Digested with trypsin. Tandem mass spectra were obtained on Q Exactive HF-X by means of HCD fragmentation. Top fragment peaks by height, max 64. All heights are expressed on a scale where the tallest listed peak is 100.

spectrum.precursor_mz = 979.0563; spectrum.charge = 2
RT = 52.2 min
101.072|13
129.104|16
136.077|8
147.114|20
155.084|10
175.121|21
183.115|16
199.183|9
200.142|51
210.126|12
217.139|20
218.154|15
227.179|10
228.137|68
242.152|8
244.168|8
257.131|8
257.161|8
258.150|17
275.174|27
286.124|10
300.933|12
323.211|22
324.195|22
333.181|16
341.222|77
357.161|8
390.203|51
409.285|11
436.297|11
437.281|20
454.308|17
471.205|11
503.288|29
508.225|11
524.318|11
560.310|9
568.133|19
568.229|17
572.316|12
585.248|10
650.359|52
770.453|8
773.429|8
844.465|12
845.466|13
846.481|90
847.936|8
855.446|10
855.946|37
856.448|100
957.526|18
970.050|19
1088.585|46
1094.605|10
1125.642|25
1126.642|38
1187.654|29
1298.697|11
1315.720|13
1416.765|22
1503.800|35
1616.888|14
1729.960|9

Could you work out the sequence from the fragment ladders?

Precursor at m/z 979.0563 and 2+, hence neutral mass 1956.098 Da.

y ions, from the C-terminus, starting at water plus a proton (19.018):
y1 147.114: +128.096 = K
y2 275.174: +128.060 = Q
y3 390.203: +115.029 = D
y4 503.288: +113.085 = L/I
y5 650.359: +147.071 = F
y7 846.481: +196.122 = a gap that fits P + V (order open)
y9 1088.585: +242.104 = a gap that fits N + Q (order open)
y10 1187.654: +99.069 = V
y11 1315.720: +128.066 = Q
y12 1416.765: +101.045 = T
y13 1503.800: +87.035 = S
y14 1616.888: +113.088 = L/I
y15 1729.960: +113.072 = L/I
Step from the final y ion to the whole peptide (MH+): 227.15 = a gap that fits A + R, or K + V, or L/I + N, or Q + V (order open)

b ladder from the N-terminus, baseline proton = 1.007:
b2 228.137: +227.130 = a gap that fits A + R, or L/I + N, or Q + V (order open)
b3 341.222: +113.085 = L/I
b4 454.308: +113.086 = L/I
b? 770.453: +316.145 = a stretch of undetermined residues

Partial sequence: [gap 227.130]LLSTQV[gap 242.104][gap 196.122]FLDQK. Read L as L or I.

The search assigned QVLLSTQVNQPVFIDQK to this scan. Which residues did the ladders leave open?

The gap of 227.130 is QV, calculated 227.127.
The gap of 242.104 is NQ, calculated 242.102.
The gap of 196.122 is PV, calculated 196.121.
Whole peptide: calculated 1956.068 Da, measured 1956.098.

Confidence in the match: 0.99
Fragment matches:
147.114 → y(1)
275.174 → y(2)
390.203 → y(3)
503.288 → y(4)
650.359 → y(5)
846.481 → y(7)
1088.585 → y(9)
1187.654 → y(10)
1315.720 → y(11)
1416.765 → y(12)
1503.800 → y(13)
1616.888 → y(14)
1729.960 → y(15)
228.137 → b(2)
341.222 → b(3)
454.308 → b(4)
770.453 → b(7)
129.104 → y(1)-H2O
258.150 → y(2)-NH3
1298.697 → y(11)-NH3
210.126 → b(2)-H2O
323.211 → b(3)-H2O
324.195 → b(3)-NH3
436.297 → b(4)-H2O
437.281 → b(4)-NH3
524.318 → b(5)-NH3
1094.605 → b(10)-NH3
101.072 → a(1)
200.142 → a(2)
970.050 → precursor-H2O++
199.183 → int LL-CO
227.179 → int LL
572.316 → int PVFID